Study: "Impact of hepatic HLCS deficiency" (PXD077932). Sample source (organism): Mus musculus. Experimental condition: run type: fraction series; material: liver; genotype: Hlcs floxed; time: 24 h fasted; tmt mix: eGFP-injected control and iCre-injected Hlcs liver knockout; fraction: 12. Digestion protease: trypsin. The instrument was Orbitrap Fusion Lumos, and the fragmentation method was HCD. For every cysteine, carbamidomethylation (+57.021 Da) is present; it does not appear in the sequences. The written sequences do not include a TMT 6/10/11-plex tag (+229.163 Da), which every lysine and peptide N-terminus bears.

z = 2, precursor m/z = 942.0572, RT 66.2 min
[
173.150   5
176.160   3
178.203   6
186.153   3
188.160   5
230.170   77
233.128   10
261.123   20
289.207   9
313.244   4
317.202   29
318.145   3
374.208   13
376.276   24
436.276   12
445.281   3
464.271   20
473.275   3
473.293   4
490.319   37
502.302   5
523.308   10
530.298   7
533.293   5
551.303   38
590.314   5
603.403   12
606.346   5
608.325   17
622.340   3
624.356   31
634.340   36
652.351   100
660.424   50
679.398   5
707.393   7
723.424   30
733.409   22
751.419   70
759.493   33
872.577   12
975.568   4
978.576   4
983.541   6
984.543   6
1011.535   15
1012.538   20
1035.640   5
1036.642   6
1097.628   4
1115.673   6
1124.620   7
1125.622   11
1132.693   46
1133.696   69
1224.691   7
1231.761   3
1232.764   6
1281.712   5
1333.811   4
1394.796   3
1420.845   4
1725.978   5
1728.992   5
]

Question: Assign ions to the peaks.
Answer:
376.276 y1
490.319 y2
603.403 y3
660.424 y4
759.493 y5
872.577 y6
1035.640 y7
1132.693 y8
1231.761 y9
317.202 b1
464.271 b2
551.303 b3
652.351 b4
751.419 b5
1011.535 b7
1124.620 b8
473.293 y2-NH3
1115.673 y8-NH3
533.293 b3-H2O
634.340 b4-H2O
733.409 b5-H2O
289.207 a1
436.276 a2
523.308 a3
624.356 a4
723.424 a5
983.541 a7
233.128 internal PY-CO
261.123 internal PY
374.208 internal PYI
473.275 internal VPYI
530.298 internal PYIVG
230.170 tag ion
984.543 a7 isotope
1036.642 y7 isotope

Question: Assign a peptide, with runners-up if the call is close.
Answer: SFSTVPYIVGINK
How sure: very high
Next best: none in contention

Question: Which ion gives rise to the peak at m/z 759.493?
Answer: The signal at m/z 759.493 corresponds to y5, namely the last 5 residues (VGINK), charge 1+.

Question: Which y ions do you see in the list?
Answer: y1, y2, y3, y4, y5, y6, y7, y8 and y9.

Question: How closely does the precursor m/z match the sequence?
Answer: Taking 942.0558 as the calculated m/z, the error equals +1.5 ppm.